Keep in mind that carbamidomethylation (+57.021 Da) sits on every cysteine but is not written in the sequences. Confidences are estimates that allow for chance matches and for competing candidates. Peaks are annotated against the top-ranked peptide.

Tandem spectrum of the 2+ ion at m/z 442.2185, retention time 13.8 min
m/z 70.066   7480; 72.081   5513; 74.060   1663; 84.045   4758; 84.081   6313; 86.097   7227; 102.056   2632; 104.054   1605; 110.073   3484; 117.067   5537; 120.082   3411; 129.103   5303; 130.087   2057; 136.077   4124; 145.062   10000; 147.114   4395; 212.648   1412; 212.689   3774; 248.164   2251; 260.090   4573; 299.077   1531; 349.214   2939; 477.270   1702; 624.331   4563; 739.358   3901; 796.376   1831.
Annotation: {"y1": 147.114, "y2": 248.164, "y3": 349.214, "y4": 477.270, "y5": 624.331, "y6": 739.358, "y7": 796.376, "b2": 145.062, "b3": 260.090, "y1-H2O": 129.103, "y1-NH3": 130.087, "a2": 117.067, "imm. T": 74.060, "imm. Q-NH3": 84.045, "imm. K-NH3": 84.081, "imm. F": 120.082}
First choice: SGDFQTTK
Estimated probability: 0.99
PTMs: none
Precursor error: +16.0 ppm
Explained intensity: 63%
Protein match: Integrin alpha-V (ITGAV, P06756)
Measured neutral mass: 882.422 Da
Order not fixed by the main ion series: none

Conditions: Source organism: Homo sapiens. Sample details: strain: HK-2; material: cells; treatment: sodium oxalate. Protease: trypsin. Mass spectrometer: Q Exactive. Fragmentation method: HCD.